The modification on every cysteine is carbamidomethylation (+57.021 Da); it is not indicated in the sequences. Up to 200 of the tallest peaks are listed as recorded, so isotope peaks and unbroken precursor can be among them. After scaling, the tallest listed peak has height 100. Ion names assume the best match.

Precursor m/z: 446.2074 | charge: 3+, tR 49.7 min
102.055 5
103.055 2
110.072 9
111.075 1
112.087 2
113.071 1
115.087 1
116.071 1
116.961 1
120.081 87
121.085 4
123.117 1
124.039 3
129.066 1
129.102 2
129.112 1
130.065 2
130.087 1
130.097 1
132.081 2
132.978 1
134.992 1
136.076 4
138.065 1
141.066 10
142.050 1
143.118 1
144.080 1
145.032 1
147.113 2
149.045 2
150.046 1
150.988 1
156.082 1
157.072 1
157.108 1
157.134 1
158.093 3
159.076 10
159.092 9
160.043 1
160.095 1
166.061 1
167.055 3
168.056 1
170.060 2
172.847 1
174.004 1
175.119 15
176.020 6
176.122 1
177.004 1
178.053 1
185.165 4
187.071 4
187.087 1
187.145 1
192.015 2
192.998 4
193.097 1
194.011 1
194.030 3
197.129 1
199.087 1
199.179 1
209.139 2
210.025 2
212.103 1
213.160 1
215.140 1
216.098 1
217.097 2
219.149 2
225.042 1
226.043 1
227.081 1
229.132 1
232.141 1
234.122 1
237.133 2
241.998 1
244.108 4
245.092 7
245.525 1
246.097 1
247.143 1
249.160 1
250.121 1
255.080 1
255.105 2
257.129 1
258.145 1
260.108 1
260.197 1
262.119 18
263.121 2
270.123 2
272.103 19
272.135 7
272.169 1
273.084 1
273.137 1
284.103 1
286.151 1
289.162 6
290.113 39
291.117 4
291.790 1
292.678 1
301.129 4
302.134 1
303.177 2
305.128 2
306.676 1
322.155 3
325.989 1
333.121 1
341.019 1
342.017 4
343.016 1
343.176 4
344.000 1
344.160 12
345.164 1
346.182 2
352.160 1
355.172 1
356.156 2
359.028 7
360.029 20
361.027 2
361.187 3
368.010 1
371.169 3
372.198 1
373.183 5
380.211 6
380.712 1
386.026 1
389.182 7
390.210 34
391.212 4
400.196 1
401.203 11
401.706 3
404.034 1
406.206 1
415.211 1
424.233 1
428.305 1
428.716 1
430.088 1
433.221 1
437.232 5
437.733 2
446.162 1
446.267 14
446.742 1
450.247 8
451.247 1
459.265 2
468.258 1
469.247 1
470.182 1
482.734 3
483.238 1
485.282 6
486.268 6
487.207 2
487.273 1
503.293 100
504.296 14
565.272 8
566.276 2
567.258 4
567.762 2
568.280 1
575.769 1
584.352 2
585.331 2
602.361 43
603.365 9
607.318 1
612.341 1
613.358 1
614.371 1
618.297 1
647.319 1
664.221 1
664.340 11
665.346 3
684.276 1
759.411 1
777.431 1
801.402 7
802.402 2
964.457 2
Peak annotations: y1 +R (175.12), y2 +Q (303.18), y3 +F (450.25), y4 +D (565.27), y5 +V (664.34), y6 +H (801.40), y6++ (401.20), y7 +Y (964.46), y7++ (482.73), y8++ +W (575.77), b2 +GE (187.07), y1-H2O (157.11), y1-NH3 (158.09), y2-NH3 (286.15), y3-NH3 (433.22), y5-NH3 (647.32), y8-NH3++ (567.26), a2 (159.08), int(HVD) (352.16), int(YHV) (400.20), int(WYH) (487.21), E immonium (102.06), H immonium (110.07), R-NH3 immonium (112.09), F immonium (120.08), R immonium (129.11), Y immonium (136.08), W immonium (159.09), H immonium iso1 (111.08), F immonium iso1 (121.09), W immonium iso1 (160.10), y1 iso1 (176.12), y6++ iso1 (401.71), y3 iso1 (451.25), y7++ iso1 (483.24), y4 iso1 (566.28), y8-NH3++ iso1 (567.76), y5 iso1 (665.35), y6 iso1 (802.40)
Candidate: GEWYHVDFQR
Confidence: 99%
Explained intensity: 29%
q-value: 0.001
Neutral mass: 1335.600 Da
Peptide ends: one end was not made by the enzyme
Residues the ladder does not order: G1-E2

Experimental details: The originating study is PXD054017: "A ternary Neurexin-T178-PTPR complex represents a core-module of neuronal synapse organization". Organisms in this study: Mus musculus and Rattus norvegicus. Digested with trypsin.